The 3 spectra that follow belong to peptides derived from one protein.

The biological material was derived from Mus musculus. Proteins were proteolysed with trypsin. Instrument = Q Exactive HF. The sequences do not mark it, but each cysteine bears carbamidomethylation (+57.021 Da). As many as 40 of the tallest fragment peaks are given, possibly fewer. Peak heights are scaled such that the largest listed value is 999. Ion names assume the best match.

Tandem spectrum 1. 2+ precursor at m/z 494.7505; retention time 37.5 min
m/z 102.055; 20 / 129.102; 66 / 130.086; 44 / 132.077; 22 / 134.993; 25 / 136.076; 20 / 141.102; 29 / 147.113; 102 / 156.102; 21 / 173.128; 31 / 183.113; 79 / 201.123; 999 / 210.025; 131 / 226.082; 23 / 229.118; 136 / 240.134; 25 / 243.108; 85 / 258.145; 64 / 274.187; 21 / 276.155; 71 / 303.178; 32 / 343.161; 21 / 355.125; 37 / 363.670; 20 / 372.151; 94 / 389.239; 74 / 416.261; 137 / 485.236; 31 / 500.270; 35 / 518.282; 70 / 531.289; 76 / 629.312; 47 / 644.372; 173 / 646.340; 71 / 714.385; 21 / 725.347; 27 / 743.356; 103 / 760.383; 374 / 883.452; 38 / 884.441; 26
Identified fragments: immonium E at 102.055, y1-H2O at 129.102, y1-NH3 at 130.086, y1 at 147.113, a2 at 201.123, b2 at 229.118, internal-NQ at 243.108, y2-H2O at 258.145, y2 at 276.155, b3 at 343.161, internal-NQE at 372.151, y3 at 389.239, internal-LNQE at 485.236, y4-H2O at 500.270, y4 at 518.282, y5-NH3 at 629.312, y5 at 646.340, y6-NH3 at 743.356, y6 at 760.383
Candidates, best first: {"DLNQEIEK": "99%"}

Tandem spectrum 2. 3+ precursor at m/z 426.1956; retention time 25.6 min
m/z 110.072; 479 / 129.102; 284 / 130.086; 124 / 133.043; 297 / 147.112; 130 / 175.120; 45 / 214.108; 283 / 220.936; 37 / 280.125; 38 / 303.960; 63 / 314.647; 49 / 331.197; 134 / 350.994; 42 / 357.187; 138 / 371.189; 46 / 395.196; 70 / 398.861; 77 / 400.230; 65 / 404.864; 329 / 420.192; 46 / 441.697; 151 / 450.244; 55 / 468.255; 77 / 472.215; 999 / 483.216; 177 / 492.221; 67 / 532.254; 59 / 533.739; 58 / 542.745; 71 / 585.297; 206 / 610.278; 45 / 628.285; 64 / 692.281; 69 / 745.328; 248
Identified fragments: immonium H at 110.072, y1-H2O at 129.102, y1-NH3 at 130.086, immonium C(cam) at 133.043, y1 at 147.112, y3-CH4SO at 331.197, b3 at 357.187, y3 at 395.196, p-CH4SO+++ at 404.864, p-H2O+++ at 420.192, b7++ at 441.697, y4-CH4SO at 468.255, b4 at 472.215, b8-H2O++ at 483.216, b8++ at 492.221, y4 at 532.254, b5 at 585.297, y5-CH4SO at 628.285, y5 at 692.281, b6 at 745.328
Candidates, best first: {"RAEDLCHTM(ox)K": "99%"}

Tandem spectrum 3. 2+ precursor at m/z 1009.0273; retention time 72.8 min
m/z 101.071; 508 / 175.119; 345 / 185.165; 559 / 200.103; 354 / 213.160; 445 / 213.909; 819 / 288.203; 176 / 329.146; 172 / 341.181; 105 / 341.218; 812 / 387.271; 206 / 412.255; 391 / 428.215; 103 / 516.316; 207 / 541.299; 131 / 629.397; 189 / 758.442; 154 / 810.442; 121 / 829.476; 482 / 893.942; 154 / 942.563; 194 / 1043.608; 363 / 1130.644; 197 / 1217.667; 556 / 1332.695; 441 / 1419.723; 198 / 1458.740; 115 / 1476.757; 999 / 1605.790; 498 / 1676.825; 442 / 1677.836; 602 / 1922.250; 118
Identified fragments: immonium Q at 101.071, y1 at 175.119, a2 at 185.165, internal-QA at 200.103, b2 at 213.160, y2 at 288.203, internal-QAE at 329.146, b3 at 341.218, y3 at 387.271, b4 at 412.255, y4 at 516.316, b5 at 541.299, y5 at 629.397, y6 at 758.442, y7 at 829.476, y17-H2O++ at 893.942, y8 at 942.563, y9 at 1043.608, y10 at 1130.644, y11 at 1217.667, y12 at 1332.695, y13 at 1419.723, y14-H2O at 1458.740, y14 at 1476.757, y15 at 1605.790, y16 at 1676.825, y16 isotope at 1677.836
Candidates, best first: {"VIQAEGSDSSTLAEIEVLR": "99%"}

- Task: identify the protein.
  Leucine zipper protein 1 (Luzp1, Q8R4U7).

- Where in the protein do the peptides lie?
  VIQAEGSDSSTLAEIEVLR (51-69), RAEDLCHTMK (84-93), DLNQEIEK (291-298).

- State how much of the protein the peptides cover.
  Coverage 3% (37/1068 residues).